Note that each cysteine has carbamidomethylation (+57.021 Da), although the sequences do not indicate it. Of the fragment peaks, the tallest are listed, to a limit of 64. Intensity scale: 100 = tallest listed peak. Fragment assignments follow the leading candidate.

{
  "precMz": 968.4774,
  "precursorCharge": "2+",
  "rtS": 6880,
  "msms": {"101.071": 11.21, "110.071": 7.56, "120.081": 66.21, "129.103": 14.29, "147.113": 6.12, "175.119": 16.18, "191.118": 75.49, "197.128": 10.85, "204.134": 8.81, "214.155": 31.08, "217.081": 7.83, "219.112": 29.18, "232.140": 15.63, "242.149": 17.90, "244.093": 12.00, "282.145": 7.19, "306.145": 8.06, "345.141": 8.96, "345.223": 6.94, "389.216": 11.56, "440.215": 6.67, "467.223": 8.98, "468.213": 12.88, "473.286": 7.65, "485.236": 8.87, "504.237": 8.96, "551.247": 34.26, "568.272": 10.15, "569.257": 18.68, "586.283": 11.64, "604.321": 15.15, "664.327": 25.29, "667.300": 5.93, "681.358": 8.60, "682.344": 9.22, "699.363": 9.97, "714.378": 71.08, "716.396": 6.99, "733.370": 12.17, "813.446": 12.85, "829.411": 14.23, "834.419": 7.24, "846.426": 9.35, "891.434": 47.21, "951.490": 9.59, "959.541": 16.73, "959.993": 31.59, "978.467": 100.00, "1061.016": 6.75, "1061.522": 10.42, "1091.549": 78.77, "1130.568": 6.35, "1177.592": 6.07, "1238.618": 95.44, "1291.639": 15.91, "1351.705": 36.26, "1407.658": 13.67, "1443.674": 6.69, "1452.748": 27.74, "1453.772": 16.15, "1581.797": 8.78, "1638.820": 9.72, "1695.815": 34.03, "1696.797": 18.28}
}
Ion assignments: 175.119 (y1 +R), 232.140 (y2 +G), 345.223 (y3 +L), 473.286 (y4 +Q), 282.145 (b3 +[Gln->pyro-Glu]-QLG), 468.213 (b5 +GE), 569.257 (b6 +T), 682.344 (b7 +L), 829.411 (b8 +F), 551.247 (b6-18), 664.327 (b7-18), 197.128 (a2), 440.215 (a5), 101.071 (imm(Q)), 120.081 (imm(F))
Shortlist: {"[Gln->pyro-Glu]-QLGGETLFLSGTEM[Oxidation]QLGR": "very strong"}
Modified residues: cyclisation to pyroglutamate on the N-terminus and oxidation on M14
Elemental formula: C83H134N22O29S
Calculated mass: 1934.9408 Da
Explained intensity: 20%
Cleavages seen: 9 of 17
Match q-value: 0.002
Neutral mass: 1934.940 Da
Stretches of unproven order: Q1-G3, G4-E5, L9-M14

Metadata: The sample was digested using trypsin. Acquired on Orbitrap Exploris 480 with HCD.